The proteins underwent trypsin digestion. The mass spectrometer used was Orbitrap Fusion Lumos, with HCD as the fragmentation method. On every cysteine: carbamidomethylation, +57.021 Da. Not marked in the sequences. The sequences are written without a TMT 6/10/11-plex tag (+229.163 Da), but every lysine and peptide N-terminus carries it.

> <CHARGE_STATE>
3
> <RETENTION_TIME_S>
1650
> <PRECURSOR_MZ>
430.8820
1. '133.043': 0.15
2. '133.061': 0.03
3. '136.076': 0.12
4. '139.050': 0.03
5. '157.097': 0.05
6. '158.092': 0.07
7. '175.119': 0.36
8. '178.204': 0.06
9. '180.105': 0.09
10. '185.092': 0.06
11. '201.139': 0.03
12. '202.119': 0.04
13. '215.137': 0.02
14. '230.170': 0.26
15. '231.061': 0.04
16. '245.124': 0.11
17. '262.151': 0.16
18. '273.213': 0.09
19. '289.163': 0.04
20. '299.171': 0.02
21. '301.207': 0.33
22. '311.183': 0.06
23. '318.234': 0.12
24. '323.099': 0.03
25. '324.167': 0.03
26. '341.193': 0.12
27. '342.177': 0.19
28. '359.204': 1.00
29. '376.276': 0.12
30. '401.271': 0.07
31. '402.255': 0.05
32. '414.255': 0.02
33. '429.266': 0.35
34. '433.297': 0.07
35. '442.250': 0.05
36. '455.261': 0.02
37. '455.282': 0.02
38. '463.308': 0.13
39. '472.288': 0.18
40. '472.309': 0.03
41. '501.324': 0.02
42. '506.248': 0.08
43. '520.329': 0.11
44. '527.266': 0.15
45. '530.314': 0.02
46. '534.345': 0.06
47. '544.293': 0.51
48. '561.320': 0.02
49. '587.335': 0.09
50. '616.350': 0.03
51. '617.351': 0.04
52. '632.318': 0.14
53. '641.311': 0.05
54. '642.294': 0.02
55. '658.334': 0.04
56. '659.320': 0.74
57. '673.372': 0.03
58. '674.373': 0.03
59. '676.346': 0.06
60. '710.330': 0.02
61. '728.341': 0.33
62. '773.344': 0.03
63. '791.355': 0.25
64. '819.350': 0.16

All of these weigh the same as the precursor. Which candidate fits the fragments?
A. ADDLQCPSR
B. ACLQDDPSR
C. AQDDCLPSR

The answer is C, AQDDCLPSR. Matching b and y ions: 5 for A, 5 for B and 11 for C.

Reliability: 99%
Peak assignments:
133.043	imm(C(cam))
157.097	internal-PS-CO
158.092	y1-NH3
175.119	y1
180.105	y3 2+
185.092	internal-PS
230.170	tag ion
231.061	internal-DD
245.124	y2-NH3
262.151	y2
273.213	a1
301.207	b1
341.193	y3-H2O
342.177	y3-NH3
359.204	y3
401.271	a2
429.266	b2
455.261	y4-NH3
472.288	y4
527.266	b3-NH3
544.293	b3
632.318	y5
641.311	b4-H2O
642.294	b4-NH3
659.320	b4
791.355	a5
819.350	b5